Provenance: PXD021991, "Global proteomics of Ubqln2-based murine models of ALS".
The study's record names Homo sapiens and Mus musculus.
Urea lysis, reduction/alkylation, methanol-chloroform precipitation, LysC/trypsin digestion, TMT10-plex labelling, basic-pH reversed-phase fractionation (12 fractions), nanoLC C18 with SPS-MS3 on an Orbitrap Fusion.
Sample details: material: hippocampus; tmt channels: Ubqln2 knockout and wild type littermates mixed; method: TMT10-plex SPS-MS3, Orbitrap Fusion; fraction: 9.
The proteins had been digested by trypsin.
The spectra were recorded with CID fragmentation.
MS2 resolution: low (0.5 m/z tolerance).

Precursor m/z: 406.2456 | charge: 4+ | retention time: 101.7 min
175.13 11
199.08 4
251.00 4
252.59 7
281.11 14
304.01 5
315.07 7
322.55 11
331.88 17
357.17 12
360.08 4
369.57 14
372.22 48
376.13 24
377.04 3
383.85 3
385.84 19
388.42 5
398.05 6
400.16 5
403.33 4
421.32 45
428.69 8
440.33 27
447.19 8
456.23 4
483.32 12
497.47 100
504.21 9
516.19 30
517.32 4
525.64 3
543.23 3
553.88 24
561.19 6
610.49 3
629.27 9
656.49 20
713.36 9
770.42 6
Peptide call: [+229.1629]-RIEDIHLLVER
ID confidence: weak
Could also be: [+229.1629]-RIEDLHLLVER (weak)
I/L variants: identical fragment masses.
Measured neutral mass: 1620.953 Da
Ions assigned, taking the likeliest candidate:
ion	m/z
y1 +R	175.13
y2 +E	304.01
y3 +V	403.33
y4 +L	516.19
y5 +L	629.27
y6^2 +H	383.85
b4^2	372.22
b5^2 +I	428.69
b6^2 +H	497.47
b6^3	331.88
b7^2 +L	553.88
b10^3 +LVE	483.32
y7^2 or b9^3	440.33
y4 13C	517.32